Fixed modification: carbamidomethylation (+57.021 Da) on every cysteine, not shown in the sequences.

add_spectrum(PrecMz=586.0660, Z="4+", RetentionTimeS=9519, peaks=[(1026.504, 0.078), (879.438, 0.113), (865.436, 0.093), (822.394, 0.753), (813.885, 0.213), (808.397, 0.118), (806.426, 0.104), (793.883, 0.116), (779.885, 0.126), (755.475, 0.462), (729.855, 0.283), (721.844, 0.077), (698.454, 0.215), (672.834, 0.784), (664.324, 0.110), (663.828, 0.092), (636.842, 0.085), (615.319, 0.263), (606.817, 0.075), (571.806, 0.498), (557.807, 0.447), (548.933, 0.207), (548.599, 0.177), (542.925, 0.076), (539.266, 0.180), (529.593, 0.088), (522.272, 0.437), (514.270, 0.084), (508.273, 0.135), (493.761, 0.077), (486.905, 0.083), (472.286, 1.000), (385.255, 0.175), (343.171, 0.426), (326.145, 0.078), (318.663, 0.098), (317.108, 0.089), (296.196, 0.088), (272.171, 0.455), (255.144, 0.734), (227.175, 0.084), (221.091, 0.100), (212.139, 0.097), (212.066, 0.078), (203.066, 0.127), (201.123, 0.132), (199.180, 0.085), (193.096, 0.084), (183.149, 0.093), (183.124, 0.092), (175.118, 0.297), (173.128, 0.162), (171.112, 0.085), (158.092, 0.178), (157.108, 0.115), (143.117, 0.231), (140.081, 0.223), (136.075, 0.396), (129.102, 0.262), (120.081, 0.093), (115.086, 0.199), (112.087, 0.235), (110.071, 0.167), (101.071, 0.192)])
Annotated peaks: {"y1 +R": 175.118, "y2 +P": 272.171, "y3 +I": 385.255, "y4 +S": 472.286, "y6 +IL": 698.454, "y7 +G": 755.475, "b3 +RAD": 343.171, "b9++": 493.761, "b10++ +G": 522.272, "b11++ +V": 571.806, "b12++ +S": 615.319, "b13++ +D": 672.834, "b14++ +N": 729.855, "b14+++": 486.905, "b15++ +Q": 793.883, "b15+++": 529.593, "b16++ +G": 822.394, "b16+++": 548.599, "y1-H2O": 157.108, "y1-NH3": 158.092, "y2-NH3": 255.144, "b3-NH3": 326.145, "b5-NH3": 539.266, "b6-NH3++": 318.663, "b8-NH3": 806.426, "b10-NH3": 1026.504, "b13-H2O++": 663.828, "b13-NH3++": 664.324, "b16-NH3++": 813.885, "internal-LG-CO": 143.117, "internal-LG": 171.112, "internal-LS-CO": 173.128, "internal-GY-CO": 193.096, "internal-IL-CO": 199.180, "internal-LS": 201.123, "internal-SD": 203.066, "internal-GY": 221.091, "internal-IL": 227.175, "internal-SDN": 317.108, "Q immonium": 101.071, "R-NH3 immonium": 112.087, "Y immonium": 136.075, "b16+++ isotope": 548.933}
Peptide: RADGRPLGYGVSDNQGILSIPR (0.99)
Modifications: none
Molecular formula: C100H165N33O32
Calculated monoisotopic mass: 2340.2298 Da
Precursor mass error: +2.2 ppm
Explained intensity: 79%
Bonds covered: 13 of 21
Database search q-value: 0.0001
Observed mass: 2340.235 Da
Order taken from the database: R1-D3, G4-Y9

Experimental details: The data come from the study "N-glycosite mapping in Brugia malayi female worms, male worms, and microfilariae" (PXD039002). Origin (species): Brugia malayi. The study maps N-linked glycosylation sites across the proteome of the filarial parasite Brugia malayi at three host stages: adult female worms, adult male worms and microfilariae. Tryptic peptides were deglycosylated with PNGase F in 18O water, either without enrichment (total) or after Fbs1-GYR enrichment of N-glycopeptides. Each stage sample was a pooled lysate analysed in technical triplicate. Sample conditions: material: whole worms; time: adult male; treatment: PNGase F deglycosylation in 18O water; extract: total tryptic peptides (no enrichment). Proteolysis: trypsin. The data come from Q Exactive.